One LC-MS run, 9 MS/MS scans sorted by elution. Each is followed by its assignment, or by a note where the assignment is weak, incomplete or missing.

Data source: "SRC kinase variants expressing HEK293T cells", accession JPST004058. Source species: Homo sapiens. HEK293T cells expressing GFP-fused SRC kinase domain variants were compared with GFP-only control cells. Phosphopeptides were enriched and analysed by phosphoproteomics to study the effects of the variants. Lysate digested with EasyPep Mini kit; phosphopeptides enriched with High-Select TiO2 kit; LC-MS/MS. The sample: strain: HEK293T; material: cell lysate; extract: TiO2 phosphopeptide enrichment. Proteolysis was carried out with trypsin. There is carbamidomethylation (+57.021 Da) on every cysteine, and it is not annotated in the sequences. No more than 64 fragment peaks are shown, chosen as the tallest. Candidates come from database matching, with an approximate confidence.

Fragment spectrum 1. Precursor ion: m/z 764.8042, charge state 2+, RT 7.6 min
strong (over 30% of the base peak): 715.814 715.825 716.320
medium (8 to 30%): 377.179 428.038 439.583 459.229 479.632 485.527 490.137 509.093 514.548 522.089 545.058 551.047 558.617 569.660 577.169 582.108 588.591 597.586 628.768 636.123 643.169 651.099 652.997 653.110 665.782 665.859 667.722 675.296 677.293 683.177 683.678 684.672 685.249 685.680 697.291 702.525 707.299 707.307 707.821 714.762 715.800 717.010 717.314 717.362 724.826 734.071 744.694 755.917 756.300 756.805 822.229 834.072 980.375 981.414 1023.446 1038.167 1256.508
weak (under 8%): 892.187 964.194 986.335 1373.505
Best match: RGSASGS[+79.9663]EPAGDSDR 0.80
Peaks accounted for:
y3: 377.18
b5: 459.23
b14-H3PO4++: 628.77
parent-H3PO4++: 715.81
parent-H3PO4++ isotope: 716.32
y7: 717.31
parent-NH3++: 756.30
parent-NH3++ isotope: 756.81
b10: 980.38
b14-H3PO4: 1256.51

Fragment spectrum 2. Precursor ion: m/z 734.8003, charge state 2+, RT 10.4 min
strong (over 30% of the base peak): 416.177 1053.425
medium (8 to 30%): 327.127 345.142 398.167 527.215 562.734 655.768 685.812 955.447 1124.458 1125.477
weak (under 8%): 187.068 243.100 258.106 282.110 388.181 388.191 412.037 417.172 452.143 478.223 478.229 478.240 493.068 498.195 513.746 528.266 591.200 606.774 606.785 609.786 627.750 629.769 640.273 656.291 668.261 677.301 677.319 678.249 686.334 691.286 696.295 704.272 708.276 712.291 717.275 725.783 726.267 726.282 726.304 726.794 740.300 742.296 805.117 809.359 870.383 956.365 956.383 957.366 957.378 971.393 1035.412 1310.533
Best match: SAGEAPSENQSPS[+79.9663]K 0.60 / SAGEAPSENQS[+79.9663]PSK 0.40
The doubt is over which residue is modified.
Peaks accounted for under the best match:
internal AGE: 258.11
b4-H2O: 327.13
b4: 345.14
a5: 388.18
b5-H2O: 398.17
b5: 416.18
y9-H3PO4++: 478.23
y4: 498.20
y10-H3PO4++: 513.75
y9++: 527.22
y10++: 562.73
y12-H3PO4++: 606.77
y12++: 655.77
parent-H3PO4++: 685.81
y13++: 691.29
parent-H2O++: 725.78
parent-NH3++: 726.28
y6: 740.30
y9-H3PO4: 955.45
y8: 956.37
b10: 971.39
y9-H2O: 1035.41
y9: 1053.43
y10: 1124.46
y12: 1310.53

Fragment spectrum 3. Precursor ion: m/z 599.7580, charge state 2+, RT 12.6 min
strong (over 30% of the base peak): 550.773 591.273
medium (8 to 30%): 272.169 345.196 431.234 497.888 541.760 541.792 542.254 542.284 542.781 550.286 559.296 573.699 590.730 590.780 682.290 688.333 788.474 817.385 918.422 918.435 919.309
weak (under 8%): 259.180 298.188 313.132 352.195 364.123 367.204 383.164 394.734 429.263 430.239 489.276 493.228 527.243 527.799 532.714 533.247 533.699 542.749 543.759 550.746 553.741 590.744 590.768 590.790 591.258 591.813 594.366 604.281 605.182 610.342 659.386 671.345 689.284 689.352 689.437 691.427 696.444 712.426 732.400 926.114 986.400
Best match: S[+79.9663]LTEEQQQR 0.99
Formula: C44H76N15O22P
Calculated mass: 1197.5027 Da
Explained intensity: 24%
Backbone bonds with an ion: 4 of 8
Peaks accounted for:
b3-H2O: 364.12
y3: 431.23
parent-H3PO4++: 550.77
y4: 559.30
parent-H2O++: 590.74
y5: 688.33
y7: 918.42

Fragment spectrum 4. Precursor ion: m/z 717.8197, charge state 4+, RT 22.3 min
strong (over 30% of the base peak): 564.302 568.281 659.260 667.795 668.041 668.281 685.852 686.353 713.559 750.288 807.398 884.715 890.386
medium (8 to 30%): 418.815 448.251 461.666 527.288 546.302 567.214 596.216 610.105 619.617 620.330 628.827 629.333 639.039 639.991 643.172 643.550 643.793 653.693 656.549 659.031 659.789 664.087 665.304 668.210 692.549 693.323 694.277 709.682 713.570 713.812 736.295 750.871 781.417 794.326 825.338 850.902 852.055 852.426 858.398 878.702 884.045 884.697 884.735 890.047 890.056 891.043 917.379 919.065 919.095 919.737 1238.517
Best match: LS[+79.9663]PERSSDSESNENEPHLPHGVSQR 0.65 / LSPERSS[+79.9663]DSESNENEPHLPHGVSQR 0.10 / LSPERS[+79.9663]SDSESNENEPHLPHGVSQR 0.05 / LSPERSSDS[+79.9663]ESNENEPHLPHGVSQR 0.05
The doubt is over which residue is modified.
Peaks accounted for under the best match:
y5: 546.30
y10++: 564.30
y11++: 628.83
y11++ isotope: 629.33
b17+++: 659.26
y12++: 685.85
y12++ isotope: 686.35
parent-H3PO4++++: 693.32
parent-NH3++++: 713.56
parent-NH3++++ isotope: 713.81
y14++: 807.40
y15++: 850.90
y24+++: 919.07

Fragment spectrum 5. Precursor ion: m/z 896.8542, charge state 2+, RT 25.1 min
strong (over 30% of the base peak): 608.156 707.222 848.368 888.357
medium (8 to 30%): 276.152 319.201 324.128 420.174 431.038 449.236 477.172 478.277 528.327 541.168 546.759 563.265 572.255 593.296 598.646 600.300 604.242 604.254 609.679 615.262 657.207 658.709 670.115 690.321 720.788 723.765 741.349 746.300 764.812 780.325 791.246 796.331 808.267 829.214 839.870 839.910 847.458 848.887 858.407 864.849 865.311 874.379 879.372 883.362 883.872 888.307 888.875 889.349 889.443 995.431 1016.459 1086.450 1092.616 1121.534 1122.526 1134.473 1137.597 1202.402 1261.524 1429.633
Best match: CY[+79.9663]GFVTM[+15.9949]STSDEATK 0.90
Formula: C71H110N17O31PS2
Calculated mass: 1791.6733 Da
Explained intensity: 18%
Backbone bonds with an ion: 5 of 14
Peaks accounted for:
y3: 319.20
y5: 563.27
b4: 608.16
b5: 707.22
b6: 808.27
y10: 1086.45
y11-CH4SO: 1121.53

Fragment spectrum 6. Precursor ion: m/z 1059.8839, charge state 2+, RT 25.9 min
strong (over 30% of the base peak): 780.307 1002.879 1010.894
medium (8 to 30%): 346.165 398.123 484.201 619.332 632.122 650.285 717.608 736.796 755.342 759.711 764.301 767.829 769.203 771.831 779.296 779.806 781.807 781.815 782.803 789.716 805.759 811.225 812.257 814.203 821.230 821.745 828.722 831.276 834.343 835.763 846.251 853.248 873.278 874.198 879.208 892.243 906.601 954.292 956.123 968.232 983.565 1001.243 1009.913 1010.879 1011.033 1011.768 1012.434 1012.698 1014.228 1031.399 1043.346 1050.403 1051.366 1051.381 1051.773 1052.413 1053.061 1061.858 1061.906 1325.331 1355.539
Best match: NNWSFDHEEES[+79.9663]EGDTDK 0.35 / NNWSFDHEEESEGDT[+79.9663]DK 0.25
The doubt is over which residue is modified.
Peaks accounted for under the best match:
y3-NH3: 346.17
b4-H2O: 484.20
b6: 764.30
b13-H2O++: 812.26
y7: 831.28
y16++: 1002.88
parent-H3PO4++: 1010.89
parent-NH3++: 1051.37

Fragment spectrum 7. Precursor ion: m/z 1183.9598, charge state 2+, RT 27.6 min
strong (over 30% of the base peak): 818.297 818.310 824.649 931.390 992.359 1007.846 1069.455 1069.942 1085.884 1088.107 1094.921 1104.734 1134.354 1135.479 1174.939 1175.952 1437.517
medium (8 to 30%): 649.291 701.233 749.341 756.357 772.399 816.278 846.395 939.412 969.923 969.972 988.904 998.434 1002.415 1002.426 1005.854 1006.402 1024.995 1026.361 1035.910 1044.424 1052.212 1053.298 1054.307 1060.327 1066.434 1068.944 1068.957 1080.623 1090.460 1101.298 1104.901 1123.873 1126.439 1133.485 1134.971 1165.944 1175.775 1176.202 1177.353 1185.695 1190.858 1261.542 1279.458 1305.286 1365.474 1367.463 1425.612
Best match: DEETEDVLASNGYES[+79.9663]DEQEK 0.85
Formula: C92H140N23O48P
Calculated mass: 2365.8959 Da
Explained intensity: 12%
Backbone bonds with an ion: 4 of 19
Peaks accounted for:
b6-H2O: 701.23
b7: 818.31
b8: 931.39
b9: 1002.43
y9-H3PO4: 1066.43
y19++: 1126.44
parent-H3PO4++: 1134.97
parent-H2O++: 1174.94
y11: 1365.47

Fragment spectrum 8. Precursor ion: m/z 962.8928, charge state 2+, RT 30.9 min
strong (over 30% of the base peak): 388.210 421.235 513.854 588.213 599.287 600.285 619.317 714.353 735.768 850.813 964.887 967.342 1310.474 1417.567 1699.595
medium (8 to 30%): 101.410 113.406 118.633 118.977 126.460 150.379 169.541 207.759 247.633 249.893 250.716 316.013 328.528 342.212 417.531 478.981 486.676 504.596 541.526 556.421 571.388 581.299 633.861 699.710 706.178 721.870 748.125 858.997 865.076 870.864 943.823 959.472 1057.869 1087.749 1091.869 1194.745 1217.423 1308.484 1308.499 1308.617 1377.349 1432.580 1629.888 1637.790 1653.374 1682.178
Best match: LLTECPPM[+15.9949]MDTEY[+79.9663]TK 0.50 / LLTECPPM[+15.9949]MDTEYT[+79.9663]K 0.05
The doubt is over which residue is modified.
Peaks accounted for under the best match:
b5-H2O: 599.29
b6: 714.35
y7: 967.34
y10: 1308.48

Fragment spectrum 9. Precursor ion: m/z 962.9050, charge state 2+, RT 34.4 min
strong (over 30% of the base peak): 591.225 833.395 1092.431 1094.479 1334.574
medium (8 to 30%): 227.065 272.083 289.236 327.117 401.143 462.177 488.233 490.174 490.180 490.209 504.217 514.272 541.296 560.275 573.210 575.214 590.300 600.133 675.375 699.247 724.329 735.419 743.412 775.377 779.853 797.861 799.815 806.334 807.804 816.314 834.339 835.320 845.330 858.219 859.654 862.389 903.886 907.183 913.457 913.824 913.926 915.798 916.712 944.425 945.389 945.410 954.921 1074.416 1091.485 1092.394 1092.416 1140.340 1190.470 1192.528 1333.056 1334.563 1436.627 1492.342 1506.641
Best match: DSSEATGWEEPS[+79.9663]PPSIR 0.55 / DSSEATGWEEPSPPS[+79.9663]IR 0.35
The doubt is over which residue is modified.
Peaks accounted for under the best match:
b3-H2O: 272.08
b5: 490.18
b6-H2O: 573.21
y10-H3PO4++: 590.30
b6: 591.23
y7-H3PO4: 735.42
a8: 806.33
b8-H2O: 816.31
y7: 833.40
b8: 834.34
parent-H3PO4++: 913.93
y8-H2O: 944.43
y8-NH3: 945.41
b10-H2O: 1074.42
y9: 1091.49
b10: 1092.42
y11: 1334.57
y13: 1506.64